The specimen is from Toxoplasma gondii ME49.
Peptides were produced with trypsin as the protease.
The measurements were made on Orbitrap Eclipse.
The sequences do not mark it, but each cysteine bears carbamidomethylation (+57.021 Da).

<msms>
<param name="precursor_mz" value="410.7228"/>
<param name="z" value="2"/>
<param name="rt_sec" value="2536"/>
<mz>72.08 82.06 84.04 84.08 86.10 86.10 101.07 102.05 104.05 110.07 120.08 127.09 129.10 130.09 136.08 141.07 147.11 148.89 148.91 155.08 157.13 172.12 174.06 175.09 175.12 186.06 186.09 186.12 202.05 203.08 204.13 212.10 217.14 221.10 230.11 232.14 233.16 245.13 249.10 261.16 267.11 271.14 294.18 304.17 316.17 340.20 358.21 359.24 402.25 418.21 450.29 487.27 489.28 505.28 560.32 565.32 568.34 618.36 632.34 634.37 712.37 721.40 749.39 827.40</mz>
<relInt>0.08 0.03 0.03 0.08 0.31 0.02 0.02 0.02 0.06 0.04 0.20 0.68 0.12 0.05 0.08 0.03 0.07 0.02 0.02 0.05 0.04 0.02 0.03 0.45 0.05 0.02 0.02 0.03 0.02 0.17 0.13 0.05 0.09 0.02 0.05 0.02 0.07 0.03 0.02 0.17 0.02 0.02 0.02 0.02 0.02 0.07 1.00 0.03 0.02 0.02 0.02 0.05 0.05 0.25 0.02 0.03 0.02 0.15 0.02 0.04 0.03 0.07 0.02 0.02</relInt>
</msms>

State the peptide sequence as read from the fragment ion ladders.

The precursor appears at m/z 410.7228 with charge 2+; its neutral mass is 819.431 Da.

Beginning at water plus a proton (19.018), read the y ions from the C-terminus:
y1 147.11: +128.09 = K
y2 204.13: +57.02 = G
y3 261.16: +57.03 = G
y4 358.21: +97.05 = P
y5 505.28: +147.07 = F
y6 618.36: +113.08 = L/I
Intact peptide (MH+) less the final y ion: 202.08 = perhaps A + M, or D + S, or T + T (order unknown)

The b series is read from the N-terminus and starts from a proton (1.007):
b2 203.08: +202.07 = perhaps A + M, or D + S (order unknown)
b3 316.17: +113.09 = L/I

Putting the steps together: {202.07}LFPGGK. This is not a full sequence. L stands for leucine or isoleucine, which have the same mass.

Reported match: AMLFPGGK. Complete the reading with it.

202.07 Da is AM, whose residues add up to 202.078.
Calculated mass 819.431 Da; observed 819.431 Da.

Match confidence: confident
Fragment matches: 358.21 = y4; 127.09 = int(PG-28); 175.09 = a2; 86.10 = imm(L/I); 505.28 = y5; 120.08 = imm(F); 203.08 = b2; 261.16 = y3; 618.36 = y6; 204.13 = y2; 129.10 = y1-18; 217.14 = int(ML-28); 84.08 = imm(K-17); 340.20 = y4-18; 147.11 = y1; 104.05 = imm(M); 130.09 = y1-17; 212.10 = int(PGG); 155.08 = int(PG); 245.13 = int(ML); 186.12 = y2-18; 316.17 = b3